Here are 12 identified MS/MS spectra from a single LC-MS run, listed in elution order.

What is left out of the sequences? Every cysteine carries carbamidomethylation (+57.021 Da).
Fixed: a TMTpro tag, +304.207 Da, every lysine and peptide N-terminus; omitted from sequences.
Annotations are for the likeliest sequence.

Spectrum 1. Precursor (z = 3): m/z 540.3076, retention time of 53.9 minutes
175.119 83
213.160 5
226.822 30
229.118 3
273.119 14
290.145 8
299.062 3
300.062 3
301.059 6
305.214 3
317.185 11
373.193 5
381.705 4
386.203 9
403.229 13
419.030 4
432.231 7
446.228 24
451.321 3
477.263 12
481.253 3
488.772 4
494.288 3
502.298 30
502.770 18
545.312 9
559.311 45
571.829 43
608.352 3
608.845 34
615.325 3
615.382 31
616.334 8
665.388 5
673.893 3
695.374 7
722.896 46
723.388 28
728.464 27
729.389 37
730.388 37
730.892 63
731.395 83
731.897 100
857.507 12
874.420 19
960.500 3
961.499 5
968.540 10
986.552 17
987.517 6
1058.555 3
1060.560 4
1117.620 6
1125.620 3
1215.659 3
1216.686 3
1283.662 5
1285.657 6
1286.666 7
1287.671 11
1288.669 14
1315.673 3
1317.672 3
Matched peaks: 175.119 y1+; 722.896 b10++; 559.311 b7++; 571.829 y9++; 608.845 b8++; 615.382 y5+; 502.298 y4+; 728.464 y6+; 446.228 b5++; 874.420 b5-NH3+; 502.770 b6++; 986.552 y8+; 273.119 y2-NH3+; 403.229 y3+; 857.507 y7+; 477.263 b2+; 317.185 b3++; 968.540 y8-H2O+; 386.203 y3-NH3+; 290.145 y2+; 616.334 b3-NH3+; 1117.620 b7+; 665.388 b9++; 213.160 internal IV; 373.193 b4-NH3++; 381.705 b4++; 1216.686 b8+; 1125.620 y9-NH3+; 229.118 internal ID; 305.214 intact tag
Top hit: GDREEIIVIDR (99%)
Explained intensity: 52%; Backbone bonds with an ion: 9 of 10; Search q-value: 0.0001; From protein: Uncharacterized protein (Bd2778, Q6MJJ9)

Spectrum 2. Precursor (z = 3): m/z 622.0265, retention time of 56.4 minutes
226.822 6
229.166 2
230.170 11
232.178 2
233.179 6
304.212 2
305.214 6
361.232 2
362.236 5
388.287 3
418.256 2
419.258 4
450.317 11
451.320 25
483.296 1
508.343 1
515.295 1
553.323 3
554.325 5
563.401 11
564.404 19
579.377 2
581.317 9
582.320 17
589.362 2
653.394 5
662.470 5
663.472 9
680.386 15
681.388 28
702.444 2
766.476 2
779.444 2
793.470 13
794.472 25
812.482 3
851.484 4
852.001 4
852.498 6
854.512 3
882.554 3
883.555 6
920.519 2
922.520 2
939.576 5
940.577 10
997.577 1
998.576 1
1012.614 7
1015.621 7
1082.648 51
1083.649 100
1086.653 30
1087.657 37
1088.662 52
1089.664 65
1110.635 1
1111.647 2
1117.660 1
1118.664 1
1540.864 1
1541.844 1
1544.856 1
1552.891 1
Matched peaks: 451.320 y1+; 305.214 intact tag; 419.258 b1+; 920.519 b6+; 589.362 b3+; 702.444 b4+; 579.377 y3+; 508.343 y2+; 998.576 y7-H2O+ isotope; 997.577 y7-H2O+
Top hit: NIGIM[Oxidation]AHIDAGK (90%)
Explained intensity: 7%; Backbone bonds with an ion: 7 of 11; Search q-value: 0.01; From protein: Elongation factor G 1 (fusA1, Q6MJ13)

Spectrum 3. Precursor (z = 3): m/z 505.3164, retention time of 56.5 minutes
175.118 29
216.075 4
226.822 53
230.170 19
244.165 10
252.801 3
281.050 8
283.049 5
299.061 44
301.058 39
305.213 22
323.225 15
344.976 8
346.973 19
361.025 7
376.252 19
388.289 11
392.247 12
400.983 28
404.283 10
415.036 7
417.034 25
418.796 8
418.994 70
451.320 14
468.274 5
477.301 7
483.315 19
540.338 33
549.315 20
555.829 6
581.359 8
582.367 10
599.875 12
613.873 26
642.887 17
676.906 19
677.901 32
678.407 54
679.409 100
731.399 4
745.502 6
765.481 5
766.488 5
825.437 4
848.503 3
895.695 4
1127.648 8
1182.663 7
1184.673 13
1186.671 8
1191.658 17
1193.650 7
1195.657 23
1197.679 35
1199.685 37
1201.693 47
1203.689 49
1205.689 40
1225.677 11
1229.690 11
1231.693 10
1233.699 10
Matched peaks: 540.338 b4++; 175.118 y1+; 613.873 b5++; 305.213 intact tag; 549.315 y4+; 483.315 b3++; 404.283 b1+; 418.796 b2++; 555.829 y6++
Top hit: VKENFLR (90%)
Explained intensity: 14%; Backbone bonds with an ion: 6 of 6; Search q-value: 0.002; From protein: DNA primase (dnaG, Q6MR58)

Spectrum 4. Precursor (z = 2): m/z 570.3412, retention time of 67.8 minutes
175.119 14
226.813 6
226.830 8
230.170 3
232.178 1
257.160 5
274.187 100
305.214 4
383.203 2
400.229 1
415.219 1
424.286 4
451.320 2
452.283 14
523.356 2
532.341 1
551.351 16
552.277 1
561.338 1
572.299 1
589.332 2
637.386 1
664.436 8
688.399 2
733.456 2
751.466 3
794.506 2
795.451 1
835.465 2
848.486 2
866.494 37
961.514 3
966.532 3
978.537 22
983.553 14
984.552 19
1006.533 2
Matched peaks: 274.187 y2+; 866.494 b5+; 551.351 b2+; 452.283 b1+; 175.119 y1+; 664.436 b3+; 257.160 y2-NH3+; 424.286 a1+; 305.214 intact tag; 751.466 b4+; 688.399 y6+; 523.356 a2+; 589.332 y5+; 848.486 b5-H2O+; 733.456 b4-H2O+; 415.219 internal VLSD; 572.299 y5-NH3+; 561.338 parent-H2O++
Top hit: FVLSDVR (99%)
Explained intensity: 70%; Backbone bonds with an ion: 6 of 6; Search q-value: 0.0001; From protein: DNA gyrase subunit A (gyrA, Q6MRR7)

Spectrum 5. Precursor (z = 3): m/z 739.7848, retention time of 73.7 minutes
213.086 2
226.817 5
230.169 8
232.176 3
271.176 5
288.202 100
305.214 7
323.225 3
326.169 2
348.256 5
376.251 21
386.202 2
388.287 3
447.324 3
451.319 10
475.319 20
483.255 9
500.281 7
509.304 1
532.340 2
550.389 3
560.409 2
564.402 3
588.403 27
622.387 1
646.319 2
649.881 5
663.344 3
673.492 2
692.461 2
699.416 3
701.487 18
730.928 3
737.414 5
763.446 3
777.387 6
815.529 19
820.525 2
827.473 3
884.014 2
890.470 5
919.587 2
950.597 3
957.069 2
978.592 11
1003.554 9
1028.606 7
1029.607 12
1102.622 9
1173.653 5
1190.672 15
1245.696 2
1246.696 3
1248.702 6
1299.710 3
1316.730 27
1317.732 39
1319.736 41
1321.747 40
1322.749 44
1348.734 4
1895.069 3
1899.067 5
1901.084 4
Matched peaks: 451.319 y1+; 305.214 intact tag; 737.414 b4+; 649.881 b6++; 564.402 y2+; 699.416 b7++; 827.473 b9++; 763.446 b8++; 692.461 y3+; 820.525 y4+; 884.014 b10++; 919.587 y5+; 622.387 b3+; 509.304 b2+
Top hit: GFLDKEVQQLK (90%)
Explained intensity: 8%; Backbone bonds with an ion: 8 of 10; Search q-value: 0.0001
Likely also present: AVLINYPDLR [z=2] - 288.202 y2+; 475.319 b2+; 500.281 y4+; 588.403 b3+; 663.344 y5+; 701.487 b4+; 777.387 y6+; 815.529 b5+; 890.470 y7+; 978.592 b6+; 1003.554 y8+; 1102.622 y9+; 1190.672 b8+

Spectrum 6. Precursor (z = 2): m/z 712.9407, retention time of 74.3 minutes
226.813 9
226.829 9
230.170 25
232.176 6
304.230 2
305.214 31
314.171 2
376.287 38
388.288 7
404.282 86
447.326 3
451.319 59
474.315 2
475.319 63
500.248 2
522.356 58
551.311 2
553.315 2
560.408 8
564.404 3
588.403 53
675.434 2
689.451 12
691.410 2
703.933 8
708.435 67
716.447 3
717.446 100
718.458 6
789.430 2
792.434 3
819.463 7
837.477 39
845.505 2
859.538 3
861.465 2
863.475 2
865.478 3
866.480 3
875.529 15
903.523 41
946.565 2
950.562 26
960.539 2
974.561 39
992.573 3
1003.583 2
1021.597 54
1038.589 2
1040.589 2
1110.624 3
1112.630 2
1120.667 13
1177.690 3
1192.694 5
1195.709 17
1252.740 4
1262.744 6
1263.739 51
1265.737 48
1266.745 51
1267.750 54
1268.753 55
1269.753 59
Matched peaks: 717.446 b4+; 404.282 b1+; 708.435 y3+; 475.319 b2+; 451.319 y1+; 522.356 y2+; 1021.597 y6+; 588.403 b3+; 903.523 b5+; 974.561 b6+; 837.477 y4+; 376.287 a1+; 305.214 intact tag; 950.562 y5+; 875.529 a5+; 689.451 a4+; 703.933 parent-H2O++; 560.408 a3+; 819.463 y4-H2O+; 447.326 a2+; 314.171 internal ALE; 946.565 a6+; 1003.583 y6-H2O+; 691.410 y3-NH3+; 500.248 internal ALEW
Top hit: VALEWAK (99%)
Explained intensity: 63%; Backbone bonds with an ion: 6 of 6; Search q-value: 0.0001; From protein: 1,4-dihydroxy-2-naphthoyl-CoA synthase (menB, Q6MHP8)

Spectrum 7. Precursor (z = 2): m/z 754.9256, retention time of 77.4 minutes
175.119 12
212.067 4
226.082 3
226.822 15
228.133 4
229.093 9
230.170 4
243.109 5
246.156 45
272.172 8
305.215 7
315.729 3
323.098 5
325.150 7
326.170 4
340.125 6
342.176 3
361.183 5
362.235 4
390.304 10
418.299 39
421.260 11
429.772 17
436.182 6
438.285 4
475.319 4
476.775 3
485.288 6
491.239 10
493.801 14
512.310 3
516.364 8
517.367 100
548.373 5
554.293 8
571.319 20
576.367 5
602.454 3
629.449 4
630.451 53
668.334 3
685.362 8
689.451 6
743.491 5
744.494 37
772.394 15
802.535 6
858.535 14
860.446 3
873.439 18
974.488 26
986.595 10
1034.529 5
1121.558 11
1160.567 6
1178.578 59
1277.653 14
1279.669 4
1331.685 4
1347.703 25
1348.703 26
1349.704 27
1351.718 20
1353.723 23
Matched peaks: 175.119 y1+; 491.239 y4+; 305.215 intact tag; 802.535 b5+; 689.451 b4+; 576.367 b3+; 1034.529 y9+; 548.373 a3+; 475.319 b2+; 362.235 b1+
Top hit: GITLISEAMNR (90%)
Explained intensity: 7%; Backbone bonds with an ion: 7 of 10; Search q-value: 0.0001; From protein: Methyl-accepting transducer domain-containing protein (B9G79_17005, A0A1Z3NCH8)

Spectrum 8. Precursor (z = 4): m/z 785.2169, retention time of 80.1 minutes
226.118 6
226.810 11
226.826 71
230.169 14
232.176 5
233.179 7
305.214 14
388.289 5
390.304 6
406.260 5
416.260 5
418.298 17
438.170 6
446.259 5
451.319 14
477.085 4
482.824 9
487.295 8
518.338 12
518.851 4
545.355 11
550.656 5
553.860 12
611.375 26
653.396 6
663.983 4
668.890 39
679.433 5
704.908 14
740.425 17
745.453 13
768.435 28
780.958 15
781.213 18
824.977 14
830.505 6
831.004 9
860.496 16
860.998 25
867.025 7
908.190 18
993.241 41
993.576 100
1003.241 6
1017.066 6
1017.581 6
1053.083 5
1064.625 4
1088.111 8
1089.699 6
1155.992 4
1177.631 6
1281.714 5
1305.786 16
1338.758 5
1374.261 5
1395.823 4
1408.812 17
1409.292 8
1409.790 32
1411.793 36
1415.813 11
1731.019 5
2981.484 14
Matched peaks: 668.890 b7++; 768.435 b10++; 611.375 b6++; 860.998 b12++ isotope; 781.213 parent-NH3++++ isotope; 418.298 b1+; 1305.786 y9+; 860.496 b12++; 780.958 parent-NH3++++; 305.214 intact tag; 824.977 b11++; 745.453 y11++; 553.860 b5++; 518.338 b4++; 545.355 y7++; 831.004 y13++ isotope; 482.824 b3++; 487.295 y4+; 830.505 y13++; 390.304 a1+; 1089.699 y7+; 653.396 y9++; 416.260 y3+
Top hit: INKAADDAAGLAISEGLKAQIR (99%)
Explained intensity: 37%; Backbone bonds with an ion: 14 of 21; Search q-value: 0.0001; From protein: Flagellin (hag, Q6MI33)

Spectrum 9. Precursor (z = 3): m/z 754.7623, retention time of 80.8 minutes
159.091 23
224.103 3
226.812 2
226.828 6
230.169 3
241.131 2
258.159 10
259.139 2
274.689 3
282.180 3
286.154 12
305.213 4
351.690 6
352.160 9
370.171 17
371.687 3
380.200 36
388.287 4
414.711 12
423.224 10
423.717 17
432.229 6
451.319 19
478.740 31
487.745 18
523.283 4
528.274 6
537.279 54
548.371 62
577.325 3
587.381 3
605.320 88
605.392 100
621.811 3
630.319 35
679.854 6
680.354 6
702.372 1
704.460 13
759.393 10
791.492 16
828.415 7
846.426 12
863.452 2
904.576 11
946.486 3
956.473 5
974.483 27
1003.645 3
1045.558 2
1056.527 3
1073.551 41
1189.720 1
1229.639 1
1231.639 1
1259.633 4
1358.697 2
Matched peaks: 605.392 y3+; 605.320 b3+; 548.371 y2+; 1073.551 b8+; 974.483 b7+; 159.091 imm. W; 451.319 y1+; 370.171 internal PGSQ; 791.492 y5+; 704.460 y4+; 846.426 b6+; 286.154 internal VW; 904.576 y6+; 759.393 b5+; 258.159 internal VW-CO; 828.415 b6-H2O+; 956.473 b7-H2O+; 305.213 intact tag; 1259.633 b9+; 1056.527 b8-NH3+; 577.325 a3+; 274.689 y2++; 587.381 y3-H2O+; 946.486 a7+; 1003.645 y7+; 1045.558 a8+; 1358.697 b10+; 702.372 b4+; 1231.639 a9+; 1189.720 y8+
Top hit: DANPGSQVWVLSVGPK (99%)
Explained intensity: 64%; Backbone bonds with an ion: 13 of 15; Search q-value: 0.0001; From protein: Electron transfer flavoprotein subunit beta (etfB, Q6MRQ2)

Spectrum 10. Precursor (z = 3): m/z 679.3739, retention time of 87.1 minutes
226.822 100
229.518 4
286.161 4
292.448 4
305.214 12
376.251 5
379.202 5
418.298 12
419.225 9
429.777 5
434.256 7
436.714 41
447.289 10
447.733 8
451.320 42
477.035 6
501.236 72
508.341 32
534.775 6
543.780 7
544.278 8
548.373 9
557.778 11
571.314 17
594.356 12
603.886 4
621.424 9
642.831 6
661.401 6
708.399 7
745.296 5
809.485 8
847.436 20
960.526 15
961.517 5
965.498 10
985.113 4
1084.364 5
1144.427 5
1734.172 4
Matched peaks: 501.236 b5++; 451.320 y1+; 436.714 b4++; 508.341 y2+; 571.314 b2+; 305.214 intact tag; 557.778 b6++; 621.424 y3+; 809.485 y5+; 434.256 b1+; 642.831 b8++; 379.202 b3++; 286.161 b2++
Top hit: EHWDEILGMLGK (99%)
Explained intensity: 47%; Backbone bonds with an ion: 11 of 11; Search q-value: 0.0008; From protein: TPM domain-containing protein (Bd1209, Q6MNN5)

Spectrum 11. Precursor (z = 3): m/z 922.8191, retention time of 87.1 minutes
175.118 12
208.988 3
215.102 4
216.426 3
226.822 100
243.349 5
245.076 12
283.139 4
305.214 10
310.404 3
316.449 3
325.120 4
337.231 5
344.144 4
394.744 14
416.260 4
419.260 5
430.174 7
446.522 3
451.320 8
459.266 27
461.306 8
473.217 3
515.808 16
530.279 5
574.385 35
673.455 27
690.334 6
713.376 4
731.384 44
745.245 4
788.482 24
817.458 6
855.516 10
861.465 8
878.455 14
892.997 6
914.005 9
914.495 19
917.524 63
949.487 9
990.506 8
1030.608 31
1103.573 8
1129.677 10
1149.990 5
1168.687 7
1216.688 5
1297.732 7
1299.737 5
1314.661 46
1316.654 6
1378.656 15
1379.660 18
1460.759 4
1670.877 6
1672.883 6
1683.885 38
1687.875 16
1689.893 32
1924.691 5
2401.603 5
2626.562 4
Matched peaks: 917.524 b6+; 1314.661 y12-CH4SO+; 731.384 y6+; 574.385 b3+; 1030.608 b7+; 673.455 b4+; 788.482 b5+; 1379.660 y12+ isotope; 1378.656 y12+; 878.455 y7+; 175.118 y1+; 305.214 intact tag; 1129.677 b8+; 949.487 y8+; 461.306 b2+; 430.174 internal PNAM[Oxidation]; 1299.737 b10-H2O+; 530.279 y4-NH3+; 283.139 internal APN; 416.260 y3+; 344.144 internal VDE; 713.376 y6-H2O+
Top hit: GVIVDELVSTAPNAM[Oxidation]AFPSMQIR (99%)
Explained intensity: 47%; Backbone bonds with an ion: 13 of 22; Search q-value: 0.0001; From protein: ABC-type transport system involved in gliding motility (gldG, Q6MP41)

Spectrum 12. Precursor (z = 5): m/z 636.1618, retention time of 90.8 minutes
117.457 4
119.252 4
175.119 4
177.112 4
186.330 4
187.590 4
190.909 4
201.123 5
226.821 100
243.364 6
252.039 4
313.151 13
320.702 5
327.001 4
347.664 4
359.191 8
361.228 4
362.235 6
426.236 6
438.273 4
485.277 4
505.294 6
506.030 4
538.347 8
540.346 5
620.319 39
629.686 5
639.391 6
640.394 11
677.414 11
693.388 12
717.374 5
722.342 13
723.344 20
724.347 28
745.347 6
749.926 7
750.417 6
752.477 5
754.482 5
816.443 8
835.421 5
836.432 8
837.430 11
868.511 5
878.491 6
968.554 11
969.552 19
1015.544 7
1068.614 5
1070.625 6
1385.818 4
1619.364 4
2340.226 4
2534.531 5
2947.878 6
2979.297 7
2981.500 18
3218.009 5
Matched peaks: 620.319 b3+; 313.151 internal PSQ; 693.388 y10++; 968.554 y15++; 677.414 y3+; 816.443 b5+; 1015.544 y6+; 749.926 y11++; 505.294 b2+; 878.491 y5+; 426.236 internal PSQL; 717.374 b4+; 438.273 internal LPLN
Top hit: EADPVPSQLPLNLIGTLVHSNPEK (90%)
Explained intensity: 25%; Backbone bonds with an ion: 10 of 23; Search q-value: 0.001; From protein: General secretion pathway protein C (gspC, Q6MMM7)

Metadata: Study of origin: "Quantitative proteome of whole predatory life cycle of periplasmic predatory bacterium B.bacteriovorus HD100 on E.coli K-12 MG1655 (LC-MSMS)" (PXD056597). Organism: Bdellovibrio bacteriovorus HD100. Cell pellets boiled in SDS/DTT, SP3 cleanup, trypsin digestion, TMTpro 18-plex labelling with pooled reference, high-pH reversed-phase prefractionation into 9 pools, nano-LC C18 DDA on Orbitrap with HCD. Experimental condition: strain: HD100 and K-12 MG1655; material: cell pellet; genotype: wild type; medium: Ca/HEPES buffer. The protease here was trypsin. Tandem mass spectra were obtained on Orbitrap Fusion Lumos.